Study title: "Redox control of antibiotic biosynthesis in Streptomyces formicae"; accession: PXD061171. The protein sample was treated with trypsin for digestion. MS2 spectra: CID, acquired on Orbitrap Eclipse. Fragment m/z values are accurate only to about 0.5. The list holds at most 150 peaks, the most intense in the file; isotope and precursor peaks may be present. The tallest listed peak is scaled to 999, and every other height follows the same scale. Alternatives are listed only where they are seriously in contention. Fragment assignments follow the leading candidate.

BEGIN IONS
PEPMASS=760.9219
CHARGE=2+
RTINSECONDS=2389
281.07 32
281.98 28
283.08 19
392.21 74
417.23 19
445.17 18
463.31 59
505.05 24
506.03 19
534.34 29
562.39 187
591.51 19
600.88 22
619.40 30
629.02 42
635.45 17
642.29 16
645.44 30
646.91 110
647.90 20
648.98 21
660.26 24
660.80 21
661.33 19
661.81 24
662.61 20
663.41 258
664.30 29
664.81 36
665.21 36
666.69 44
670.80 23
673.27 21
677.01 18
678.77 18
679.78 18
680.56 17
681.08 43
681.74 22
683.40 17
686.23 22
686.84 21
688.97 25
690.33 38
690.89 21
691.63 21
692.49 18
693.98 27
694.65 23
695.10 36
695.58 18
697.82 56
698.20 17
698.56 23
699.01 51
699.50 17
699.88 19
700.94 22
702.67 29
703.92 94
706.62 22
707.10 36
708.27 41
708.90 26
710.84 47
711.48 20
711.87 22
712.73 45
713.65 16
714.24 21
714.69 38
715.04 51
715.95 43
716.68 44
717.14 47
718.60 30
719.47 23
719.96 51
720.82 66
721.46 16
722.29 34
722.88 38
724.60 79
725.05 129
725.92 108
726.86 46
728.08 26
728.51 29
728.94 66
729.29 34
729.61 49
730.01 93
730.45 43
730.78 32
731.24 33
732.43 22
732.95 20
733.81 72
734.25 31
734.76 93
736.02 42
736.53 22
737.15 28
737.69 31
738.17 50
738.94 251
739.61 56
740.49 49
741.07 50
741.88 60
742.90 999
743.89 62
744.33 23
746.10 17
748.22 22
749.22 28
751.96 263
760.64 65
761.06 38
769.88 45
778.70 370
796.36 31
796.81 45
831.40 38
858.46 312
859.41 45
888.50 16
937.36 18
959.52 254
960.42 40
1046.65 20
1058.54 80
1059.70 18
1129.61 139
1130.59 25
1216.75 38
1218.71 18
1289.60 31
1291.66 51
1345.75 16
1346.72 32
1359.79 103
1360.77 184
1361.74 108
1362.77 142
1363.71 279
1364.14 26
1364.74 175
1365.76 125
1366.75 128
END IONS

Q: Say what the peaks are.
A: b1 at 392.21, b2 at 463.31, a3 at 534.34, b3 at 562.39, b4-18 at 645.44, b4 at 663.41, b4 iso1 at 664.30, y8 at 690.33, precursor-18^2+ at 751.96, y10 at 858.46, y10 iso1 at 859.41, b7 at 888.50, y11 at 959.52, y11 iso1 at 960.42, y12 at 1058.54, y12 iso1 at 1059.70, y13 at 1129.61, y13 iso1 at 1130.59, b11 at 1218.71, b13 at 1346.72

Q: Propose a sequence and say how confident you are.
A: [+304.2071]-SAVTPAGGTTAAGR, 0.99

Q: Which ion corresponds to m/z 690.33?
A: The signal at m/z 690.33 corresponds to y8, namely the last 8 residues (GGTTAAGR), charge 1+.

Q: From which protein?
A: Anthranilate phosphoribosyltransferase (trpD, A0A291Q5S6), residues 2 to 15.